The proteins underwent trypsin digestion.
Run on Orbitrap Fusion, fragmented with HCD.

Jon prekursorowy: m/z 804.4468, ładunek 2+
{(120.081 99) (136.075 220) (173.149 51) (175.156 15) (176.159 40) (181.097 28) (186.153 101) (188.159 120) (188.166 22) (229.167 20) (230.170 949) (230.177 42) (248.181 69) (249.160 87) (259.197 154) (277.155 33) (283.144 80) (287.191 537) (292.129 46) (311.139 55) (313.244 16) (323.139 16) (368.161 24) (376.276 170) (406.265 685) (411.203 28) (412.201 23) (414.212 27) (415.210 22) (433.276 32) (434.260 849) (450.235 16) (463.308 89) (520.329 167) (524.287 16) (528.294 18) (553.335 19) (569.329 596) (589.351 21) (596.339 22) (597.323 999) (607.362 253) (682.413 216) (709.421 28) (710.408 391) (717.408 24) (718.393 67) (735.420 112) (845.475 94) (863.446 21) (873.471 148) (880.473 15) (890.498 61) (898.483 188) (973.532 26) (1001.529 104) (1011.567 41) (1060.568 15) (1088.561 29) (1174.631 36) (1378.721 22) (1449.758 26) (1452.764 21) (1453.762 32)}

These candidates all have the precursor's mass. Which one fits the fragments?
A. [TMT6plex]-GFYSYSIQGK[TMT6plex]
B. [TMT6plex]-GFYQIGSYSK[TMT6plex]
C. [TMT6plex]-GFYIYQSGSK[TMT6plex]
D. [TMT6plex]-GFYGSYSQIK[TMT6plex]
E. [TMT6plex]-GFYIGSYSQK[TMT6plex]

The answer is C.

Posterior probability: 99%
Assignments: 120.081 F immonium, 136.075 Y immonium, 230.170 cleaved tag, 249.160 int(YI-CO), 259.197 a1, 277.155 int(YI), 283.144 int(FY-CO), 287.191 b1, 292.129 int(YQ), 311.139 int(FY), 376.276 y1, 406.265 a2, 434.260 b2, 463.308 y2, 520.329 y3, 569.329 a3, 589.351 y4-H2O, 597.323 b3, 607.362 y4, 682.413 a4, 710.408 b4, 717.408 y5-H2O, 718.393 y5-NH3, 735.420 y5, 845.475 a5, 873.471 b5, 880.473 y6-H2O, 898.483 y6, 973.532 a6, 1001.529 b6, 1011.567 y7, 1060.568 a7, 1088.561 b7, 1174.631 y8